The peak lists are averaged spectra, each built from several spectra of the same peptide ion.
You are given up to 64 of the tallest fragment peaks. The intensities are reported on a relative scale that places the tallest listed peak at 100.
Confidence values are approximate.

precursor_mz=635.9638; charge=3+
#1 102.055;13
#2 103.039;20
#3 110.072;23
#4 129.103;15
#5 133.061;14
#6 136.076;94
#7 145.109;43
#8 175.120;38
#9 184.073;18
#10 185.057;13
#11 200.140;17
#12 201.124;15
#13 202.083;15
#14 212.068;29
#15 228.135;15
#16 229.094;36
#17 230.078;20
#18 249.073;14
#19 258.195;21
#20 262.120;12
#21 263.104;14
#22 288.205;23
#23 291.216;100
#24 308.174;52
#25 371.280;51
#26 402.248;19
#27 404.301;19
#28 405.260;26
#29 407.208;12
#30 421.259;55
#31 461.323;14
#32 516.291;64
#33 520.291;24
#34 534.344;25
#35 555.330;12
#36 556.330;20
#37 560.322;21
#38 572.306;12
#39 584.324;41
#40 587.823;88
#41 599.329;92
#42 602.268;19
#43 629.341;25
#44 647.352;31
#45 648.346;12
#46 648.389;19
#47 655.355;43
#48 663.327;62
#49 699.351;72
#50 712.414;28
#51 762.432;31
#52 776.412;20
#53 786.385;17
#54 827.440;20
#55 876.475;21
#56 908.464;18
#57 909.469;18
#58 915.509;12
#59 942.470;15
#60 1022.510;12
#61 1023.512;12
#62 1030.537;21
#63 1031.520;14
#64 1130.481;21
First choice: (itraq4)-YIYDSNDDIM(ox)NNLR (prob. 0.99)
Chemical formula: C78[13C]3H124N21[15N]O29S; Monoisotopic mass: 1904.8696 Da; Share of listed intensity explained: 43%; Bonds covered: 11 of 13
Peaks accounted for:
136.076: immonium Y
599.329: y5-CH4SO
699.351: b4
516.291: y4
663.327: y5
421.259: b2
308.174: b1
145.109: intact tag
584.324: b3
175.120: y1
712.414: y6-CH4SO
288.205: y2
1130.481: b8
556.330: a3
776.412: y6
827.440: y7-CH4SO
402.248: y3
786.385: b5
942.470: y8-CH4SO

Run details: organism=Plasmodium falciparum. Dissociation method: HCD.